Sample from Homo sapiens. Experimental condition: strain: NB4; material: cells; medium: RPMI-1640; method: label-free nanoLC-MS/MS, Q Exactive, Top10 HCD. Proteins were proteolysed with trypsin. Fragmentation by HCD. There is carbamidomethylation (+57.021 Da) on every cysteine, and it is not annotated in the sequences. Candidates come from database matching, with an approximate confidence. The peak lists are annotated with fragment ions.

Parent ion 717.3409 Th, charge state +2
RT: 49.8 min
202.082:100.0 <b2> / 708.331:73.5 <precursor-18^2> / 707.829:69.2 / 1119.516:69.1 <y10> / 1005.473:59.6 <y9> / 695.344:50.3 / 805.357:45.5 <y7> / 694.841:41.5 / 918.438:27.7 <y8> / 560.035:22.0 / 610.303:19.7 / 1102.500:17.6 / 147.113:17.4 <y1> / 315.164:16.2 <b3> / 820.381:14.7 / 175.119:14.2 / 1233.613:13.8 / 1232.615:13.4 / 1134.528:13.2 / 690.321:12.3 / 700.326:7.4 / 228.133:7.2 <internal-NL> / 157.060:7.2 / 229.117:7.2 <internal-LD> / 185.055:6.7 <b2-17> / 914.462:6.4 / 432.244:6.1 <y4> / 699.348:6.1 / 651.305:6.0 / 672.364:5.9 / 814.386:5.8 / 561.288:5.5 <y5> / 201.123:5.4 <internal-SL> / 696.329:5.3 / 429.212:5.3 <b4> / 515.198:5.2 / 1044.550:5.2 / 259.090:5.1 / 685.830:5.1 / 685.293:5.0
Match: SNLNSLDEQ[Deamidated]EGVK
Estimated probability: 0.99
Molecular formula: C58H96N16O26
Theoretical neutral mass: 1432.6682 Da
Mass error: -0.6 ppm
Bond coverage: 8 of 12
From protein: Gamma-glutamylcyclotransferase (GGCT, O75223)
Residues: 89-101
Protein's organism: Homo sapiens